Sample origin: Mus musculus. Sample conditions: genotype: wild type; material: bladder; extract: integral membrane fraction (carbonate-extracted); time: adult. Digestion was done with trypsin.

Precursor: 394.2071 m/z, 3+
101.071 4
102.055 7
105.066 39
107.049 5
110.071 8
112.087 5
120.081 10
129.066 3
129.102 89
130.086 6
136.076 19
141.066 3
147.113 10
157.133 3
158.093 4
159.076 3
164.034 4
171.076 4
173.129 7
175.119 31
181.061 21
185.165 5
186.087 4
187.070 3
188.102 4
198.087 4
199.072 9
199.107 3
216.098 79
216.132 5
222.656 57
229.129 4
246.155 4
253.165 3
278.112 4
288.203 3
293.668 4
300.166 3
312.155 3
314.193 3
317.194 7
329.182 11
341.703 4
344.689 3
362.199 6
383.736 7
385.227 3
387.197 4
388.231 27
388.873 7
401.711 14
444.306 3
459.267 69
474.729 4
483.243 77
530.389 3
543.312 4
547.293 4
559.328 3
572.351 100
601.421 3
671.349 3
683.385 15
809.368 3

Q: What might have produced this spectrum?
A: SKYNEDIRR (99%)

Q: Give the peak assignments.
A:
  175.119 y1
  444.306 y3
  222.656 y3^2+
  559.328 y4
  344.689 y5^2+
  401.711 y6^2+
  483.243 y7^2+
  547.293 y8^2+
  216.132 b2
  158.093 y1-NH3
  314.193 y2-NH3
  671.349 y5-NH3
  474.729 y7-NH3^2+
  199.107 b2-NH3
  102.055 imm. E
  112.087 imm. R-NH3
  136.076 imm. Y